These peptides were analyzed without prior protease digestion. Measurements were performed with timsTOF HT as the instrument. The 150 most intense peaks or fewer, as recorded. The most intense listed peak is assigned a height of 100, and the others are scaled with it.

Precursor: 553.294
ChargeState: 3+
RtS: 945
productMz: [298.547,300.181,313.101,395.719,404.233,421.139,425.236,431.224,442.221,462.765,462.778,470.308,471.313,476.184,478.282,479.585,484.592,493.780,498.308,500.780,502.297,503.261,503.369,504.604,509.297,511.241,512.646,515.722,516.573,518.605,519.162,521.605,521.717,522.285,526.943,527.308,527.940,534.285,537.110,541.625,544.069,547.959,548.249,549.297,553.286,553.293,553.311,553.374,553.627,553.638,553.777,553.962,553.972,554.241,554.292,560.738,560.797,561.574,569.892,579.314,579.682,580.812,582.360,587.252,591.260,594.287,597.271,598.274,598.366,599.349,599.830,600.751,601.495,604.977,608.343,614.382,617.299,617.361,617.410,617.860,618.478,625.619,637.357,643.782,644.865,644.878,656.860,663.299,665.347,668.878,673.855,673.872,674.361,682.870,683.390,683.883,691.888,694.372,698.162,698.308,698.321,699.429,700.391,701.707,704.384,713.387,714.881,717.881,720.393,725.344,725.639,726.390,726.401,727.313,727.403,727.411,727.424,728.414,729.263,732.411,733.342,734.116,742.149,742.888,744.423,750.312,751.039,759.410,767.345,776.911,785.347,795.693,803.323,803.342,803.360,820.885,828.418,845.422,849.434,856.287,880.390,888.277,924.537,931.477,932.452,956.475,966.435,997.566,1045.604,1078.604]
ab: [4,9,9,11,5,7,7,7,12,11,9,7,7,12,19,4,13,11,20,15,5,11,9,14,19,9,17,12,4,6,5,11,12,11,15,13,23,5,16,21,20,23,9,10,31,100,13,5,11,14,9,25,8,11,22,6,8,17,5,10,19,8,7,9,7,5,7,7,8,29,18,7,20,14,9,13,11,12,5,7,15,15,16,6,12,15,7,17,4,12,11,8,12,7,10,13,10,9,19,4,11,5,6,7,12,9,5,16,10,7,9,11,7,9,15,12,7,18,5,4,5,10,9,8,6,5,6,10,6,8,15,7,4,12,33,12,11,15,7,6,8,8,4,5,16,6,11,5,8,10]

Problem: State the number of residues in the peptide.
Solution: Residue count: 14.

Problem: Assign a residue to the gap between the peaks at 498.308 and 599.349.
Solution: A gap of 101.041 fits threonine (T), residue mass 101.048.

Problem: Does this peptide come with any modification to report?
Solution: Yes. To report: acetylation on the N-terminus.

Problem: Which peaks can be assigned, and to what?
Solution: y7 (803.360), b4 (498.308), b5 +T (599.349), b5^2+ (300.181), b6 +Q (727.411), b10^2+ (617.361), b11^2+ +M (682.870), b12^2+ +S (726.390), b13^2+ +T (776.911), y6-H2O (698.321), y7-H2O (785.347), b8-H2O (924.537), b8-H2O^2+ (462.765), b10-H2O^2+ (608.343), b11-H2O^2+ (673.872), b11-NH3^2+ (674.361), b12-NH3^2+ (717.881), a4 (470.308), precursor^3+ (553.293), precursor^3+ iso1 (553.627), b10^2+ iso1 (617.860)

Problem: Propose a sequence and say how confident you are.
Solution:
#1 (ac)-SIRVTQKSYKMSTS - confident